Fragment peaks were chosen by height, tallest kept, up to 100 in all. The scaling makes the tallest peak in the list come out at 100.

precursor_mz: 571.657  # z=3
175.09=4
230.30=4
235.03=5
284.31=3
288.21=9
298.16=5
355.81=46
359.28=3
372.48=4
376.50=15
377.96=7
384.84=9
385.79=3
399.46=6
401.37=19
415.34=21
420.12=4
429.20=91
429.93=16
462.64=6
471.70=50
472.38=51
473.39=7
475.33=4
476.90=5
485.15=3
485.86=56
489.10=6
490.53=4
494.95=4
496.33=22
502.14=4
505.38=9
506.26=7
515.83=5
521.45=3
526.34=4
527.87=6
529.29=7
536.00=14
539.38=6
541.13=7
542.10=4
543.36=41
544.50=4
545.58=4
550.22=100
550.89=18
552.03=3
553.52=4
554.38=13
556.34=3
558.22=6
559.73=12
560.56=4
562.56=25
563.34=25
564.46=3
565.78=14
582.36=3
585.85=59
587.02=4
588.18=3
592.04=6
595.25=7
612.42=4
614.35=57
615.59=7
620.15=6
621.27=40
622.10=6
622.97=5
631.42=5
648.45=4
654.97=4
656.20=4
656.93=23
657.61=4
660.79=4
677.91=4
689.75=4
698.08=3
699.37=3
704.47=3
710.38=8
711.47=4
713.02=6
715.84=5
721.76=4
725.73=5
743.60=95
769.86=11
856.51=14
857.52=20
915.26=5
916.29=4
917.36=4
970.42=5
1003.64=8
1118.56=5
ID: [TMT6plex]-EHVDFIEAAALLR (confident)
Mods: a TMT 6/10/11-plex tag on the N-terminus
Formula: C75[13C]4H126N19[15N]O22
Theoretical neutral mass: 1711.9460 Da
Matched intensity: 63%
Bond coverage: 12 of 12
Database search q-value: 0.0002
Source protein: Ubiquitin-activating enzyme E1 1 (PAPYR_7259, A0ABQ8UDI7)
Residues: 832-844
Organism: Paratrimastix pyriformis
Order taken from the database: none
Annotated peaks: 175.09 (y1) | 288.21 (y2) | 355.81 (b4++) | 359.28 (b1) | 401.37 (y3) | 429.20 (y8++ or b5++) | 472.38 (y4) | 473.39 (y4 M+1) | 485.86 (b6++) | 496.33 (b2) | 526.34 (y5-NH3) | 543.36 (y5) | 544.50 (y5 M+1) | 550.22 (b7++) | 559.73 (y10++) | 565.78 (precursor-H2O+++) | 585.85 (b8++) | 614.35 (y6) | 621.27 (b9++) | 656.93 (b10++) | 677.91 (y12++) | 710.38 (b4) | 711.47 (b4 M+1) | 743.60 (y7) | 769.86 (b12++) | 856.51 (y8) | 857.52 (b5) | 1003.64 (y9)

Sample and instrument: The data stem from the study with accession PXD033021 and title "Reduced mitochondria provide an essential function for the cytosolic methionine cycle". The sample under study is from Paratrimastix pyriformis. The proteins were cleaved with trypsin. Acquisition: CID on Orbitrap Fusion. The fragment scans are low resolution (about ±0.5 m/z).